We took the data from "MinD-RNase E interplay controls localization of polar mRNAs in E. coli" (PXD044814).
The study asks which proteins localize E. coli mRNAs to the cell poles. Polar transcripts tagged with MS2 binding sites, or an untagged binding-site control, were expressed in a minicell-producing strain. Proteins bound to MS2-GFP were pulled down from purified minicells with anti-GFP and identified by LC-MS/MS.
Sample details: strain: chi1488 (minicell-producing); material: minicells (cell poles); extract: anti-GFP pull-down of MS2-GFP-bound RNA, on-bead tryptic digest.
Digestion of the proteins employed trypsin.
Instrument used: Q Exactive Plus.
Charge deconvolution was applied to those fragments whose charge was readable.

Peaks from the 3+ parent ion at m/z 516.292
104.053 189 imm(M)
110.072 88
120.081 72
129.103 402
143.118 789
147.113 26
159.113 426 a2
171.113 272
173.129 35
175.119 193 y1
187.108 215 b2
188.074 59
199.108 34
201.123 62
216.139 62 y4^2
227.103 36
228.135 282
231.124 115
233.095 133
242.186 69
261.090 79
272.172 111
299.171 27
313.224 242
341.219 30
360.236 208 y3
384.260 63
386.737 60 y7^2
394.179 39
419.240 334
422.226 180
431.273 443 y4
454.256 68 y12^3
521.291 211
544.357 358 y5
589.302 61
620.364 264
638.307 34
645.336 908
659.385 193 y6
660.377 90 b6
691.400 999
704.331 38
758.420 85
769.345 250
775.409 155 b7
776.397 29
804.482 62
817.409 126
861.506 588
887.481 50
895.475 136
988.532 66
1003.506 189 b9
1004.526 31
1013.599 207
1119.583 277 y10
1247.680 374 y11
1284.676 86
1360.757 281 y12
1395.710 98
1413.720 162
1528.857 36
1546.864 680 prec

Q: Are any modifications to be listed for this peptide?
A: None.

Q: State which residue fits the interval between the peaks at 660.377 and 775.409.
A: That is a gap of 115.032, so it matches aspartate (D) (residue mass 115.027).

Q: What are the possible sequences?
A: SVIKMTDLDLAGKR (secure, 99%)